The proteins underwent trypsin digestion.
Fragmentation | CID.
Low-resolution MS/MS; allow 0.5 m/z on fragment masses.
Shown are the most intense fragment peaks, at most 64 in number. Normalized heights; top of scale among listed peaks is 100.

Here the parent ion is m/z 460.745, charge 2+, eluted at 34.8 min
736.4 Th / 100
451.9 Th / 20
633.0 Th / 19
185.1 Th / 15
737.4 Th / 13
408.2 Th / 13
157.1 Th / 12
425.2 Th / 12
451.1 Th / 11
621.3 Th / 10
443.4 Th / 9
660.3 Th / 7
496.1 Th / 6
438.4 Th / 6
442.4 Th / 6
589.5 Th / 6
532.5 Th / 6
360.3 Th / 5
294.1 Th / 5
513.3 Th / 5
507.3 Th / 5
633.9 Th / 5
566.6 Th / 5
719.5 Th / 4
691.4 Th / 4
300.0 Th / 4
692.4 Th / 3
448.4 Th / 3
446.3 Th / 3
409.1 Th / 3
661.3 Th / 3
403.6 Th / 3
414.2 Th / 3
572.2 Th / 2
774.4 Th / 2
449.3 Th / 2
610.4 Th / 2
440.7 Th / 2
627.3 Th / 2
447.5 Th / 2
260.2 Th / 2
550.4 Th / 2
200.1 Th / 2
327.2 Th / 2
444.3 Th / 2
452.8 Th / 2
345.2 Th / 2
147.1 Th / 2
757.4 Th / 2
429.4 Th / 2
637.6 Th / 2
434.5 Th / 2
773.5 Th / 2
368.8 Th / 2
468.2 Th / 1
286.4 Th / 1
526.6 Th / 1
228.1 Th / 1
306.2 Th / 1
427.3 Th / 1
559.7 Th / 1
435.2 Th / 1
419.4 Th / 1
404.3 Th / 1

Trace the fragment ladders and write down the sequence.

Taking the precursor at m/z 460.745 with its charge of 2+, we get a neutral mass of 919.475 Da.

y ions: C-terminus first, starting mass water plus a proton (19.018):
y2 294.1: +275.1 = a gap (could be F + K/Q, or K/Q + M(+15.99), in either order)
y3 408.2: +114.1 = N
y4 507.3: +99.1 = V
y5 621.3: +114.0 = N
y6 736.4: +115.1 = D
Remainder from the last y ion to MH+: 184.1 = a gap (could be A + L/I, or P + S, in either order)

b ions in order from the N-terminus, measured from a proton (1.007):
b2 185.1: +184.1 = a gap (could be A + L/I, or P + S, in either order)
b4 414.2: +229.1 = a gap (could be D + N, or K/Q + T, in either order)
b5 513.3: +99.1 = V
b6 627.3: +114.0 = N
b7 774.4: +147.1 = F
Gap from the last b ion to MH+ - H2O: 128.1 = K/Q

Combined: <gap 184.1>DNVNF(K/Q). These steps give only the mass of each gap.

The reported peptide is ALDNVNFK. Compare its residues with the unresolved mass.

184.1 = AL (calculated 184.121)
Whole peptide: calculated 919.476 Da, measured 919.475.

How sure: very high, 99%
Annotated peaks: y2 (294.1) | y3 (408.2) | y4 (507.3) | y5 (621.3) | y6 (736.4) | y7 2+ (425.2) | b2 (185.1) | b4 (414.2) | b5 (513.3) | b6 (627.3) | b7 (774.4) | b5-NH3 (496.1) | b6-NH3 (610.4) | a2 (157.1) | parent-H2O 2+ (451.9) | y3 13C (409.1) | y6 13C (737.4)